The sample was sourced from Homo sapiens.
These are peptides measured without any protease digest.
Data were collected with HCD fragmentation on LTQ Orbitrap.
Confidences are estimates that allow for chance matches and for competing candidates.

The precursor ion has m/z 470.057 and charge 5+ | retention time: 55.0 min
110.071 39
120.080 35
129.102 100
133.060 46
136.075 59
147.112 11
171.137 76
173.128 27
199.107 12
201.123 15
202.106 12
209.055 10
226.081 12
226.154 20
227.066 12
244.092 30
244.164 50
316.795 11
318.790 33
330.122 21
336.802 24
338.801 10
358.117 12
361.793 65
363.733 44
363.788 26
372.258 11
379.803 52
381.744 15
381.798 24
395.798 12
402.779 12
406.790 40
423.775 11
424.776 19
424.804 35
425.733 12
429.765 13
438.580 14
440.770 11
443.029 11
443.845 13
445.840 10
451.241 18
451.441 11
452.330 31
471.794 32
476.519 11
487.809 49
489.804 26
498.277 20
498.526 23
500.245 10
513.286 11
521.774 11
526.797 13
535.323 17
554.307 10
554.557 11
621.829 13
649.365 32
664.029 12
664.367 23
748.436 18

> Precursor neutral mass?
2345.249 Da, found by subtracting 1.00728 from the m/z and multiplying the difference by 5.

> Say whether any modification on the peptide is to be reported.
No modification to report.

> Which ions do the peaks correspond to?
mz,ion
129.102,y_1-H2O
136.075,immonium Y
244.164,y_2
110.071,immonium H
649.365,y_5
244.092,b_2
664.367,y_16+++ iso1
226.154,y_2-H2O
748.436,y_6
535.323,y_4
226.081,b_2-H2O
425.733,b_7++
227.066,b_2-NH3
664.029,y_16+++
147.112,y_1
372.258,y_3

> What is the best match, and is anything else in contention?
DQLSHLRQYEKSIVNYKPK 0.99

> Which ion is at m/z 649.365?
m/z 649.365 is labelled y_5, which refers to the last 5 residues (NYKPK), charge 1+.

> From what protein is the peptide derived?
Alpha-actinin-1 (ACTN1, P12814), residues 666 to 684.

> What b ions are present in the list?
b2 and b7.